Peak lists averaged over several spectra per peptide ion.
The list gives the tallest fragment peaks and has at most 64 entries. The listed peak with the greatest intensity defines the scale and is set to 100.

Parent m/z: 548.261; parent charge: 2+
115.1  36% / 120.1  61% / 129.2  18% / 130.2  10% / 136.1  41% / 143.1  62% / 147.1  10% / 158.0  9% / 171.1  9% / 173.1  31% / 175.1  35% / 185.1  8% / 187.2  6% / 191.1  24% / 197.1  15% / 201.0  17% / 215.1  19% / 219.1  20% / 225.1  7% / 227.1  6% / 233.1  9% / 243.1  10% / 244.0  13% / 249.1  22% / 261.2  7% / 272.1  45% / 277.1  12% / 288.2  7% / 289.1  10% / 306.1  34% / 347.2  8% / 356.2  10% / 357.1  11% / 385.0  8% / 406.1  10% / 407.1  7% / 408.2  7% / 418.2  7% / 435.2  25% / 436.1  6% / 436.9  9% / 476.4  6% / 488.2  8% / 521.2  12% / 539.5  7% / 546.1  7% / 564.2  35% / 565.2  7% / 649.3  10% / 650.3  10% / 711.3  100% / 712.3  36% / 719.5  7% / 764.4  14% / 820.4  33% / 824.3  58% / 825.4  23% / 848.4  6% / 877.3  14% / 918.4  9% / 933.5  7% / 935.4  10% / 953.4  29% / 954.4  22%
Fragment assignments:
115.1,a_2
120.1,imm F
143.1,b_2
158.0,y_1-NH3
175.1,y_1
244.0,a_3
272.1,b_3
288.2,y_2-H2O
289.1,y_2-NH3
306.1,y_2
347.2,y_5-H2O²⁺
356.2,y_5²⁺
385.0,b_4
418.2,y_3-NH3
435.2,y_3
436.1,y_3 M+1
539.5,prec-H2O²⁺
564.2,y_4
565.2,y_4 M+1
711.3,y_5
712.3,y_5 M+1
824.3,y_6
825.4,y_6 M+1
935.4,y_7-H2O
953.4,y_7
954.4,y_7 M+1
Rank 1: AAELFEEMR [0.99]
Mods: none
Calculated monoisotopic mass: 1094.5066 Da
Intensity explained: 59%
Order taken from the database: none

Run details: Species of origin: Zea mays. How were the ions fragmented? By HCD. MS2 resolution: low (0.5 m/z tolerance).